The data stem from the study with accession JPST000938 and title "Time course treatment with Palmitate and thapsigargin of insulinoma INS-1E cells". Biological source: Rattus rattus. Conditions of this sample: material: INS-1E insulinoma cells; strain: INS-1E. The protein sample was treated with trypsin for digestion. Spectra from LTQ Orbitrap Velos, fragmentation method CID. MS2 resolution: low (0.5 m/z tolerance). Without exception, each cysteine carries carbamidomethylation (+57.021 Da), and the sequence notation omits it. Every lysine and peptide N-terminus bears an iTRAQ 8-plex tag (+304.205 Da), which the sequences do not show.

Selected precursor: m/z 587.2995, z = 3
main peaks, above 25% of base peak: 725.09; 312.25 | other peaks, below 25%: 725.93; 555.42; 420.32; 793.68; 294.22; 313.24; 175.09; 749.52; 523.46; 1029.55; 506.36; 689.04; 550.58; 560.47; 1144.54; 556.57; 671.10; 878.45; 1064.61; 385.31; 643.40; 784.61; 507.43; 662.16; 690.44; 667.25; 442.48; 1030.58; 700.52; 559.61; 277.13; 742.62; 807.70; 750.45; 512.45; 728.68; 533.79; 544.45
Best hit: DSLEEGELRDHR (high, 99%)
Calculated mass: 1758.8803 Da
Precursor error: -2.1 ppm
Share of listed intensity explained: 68%
Backbone bonds with an ion: 6 of 11
Protein: Cyclin-dependent kinase 11B (Cdk11b, D4A3G2)
Measured neutral mass: 1758.877 Da
Residues whose order the peaks leave open: S2-E4, G6-E7, L8-D10
Fragment annotation:
ion	m/z
y1	175.09
y2	312.25
y8^2	506.36
y11^2	671.10
b1	420.32
b4	749.52
b5	878.45
b7	1064.61
b10^2	725.09
b11^2	793.68
y2-18	294.22
b11-18^2	784.61
b4 iso1	750.45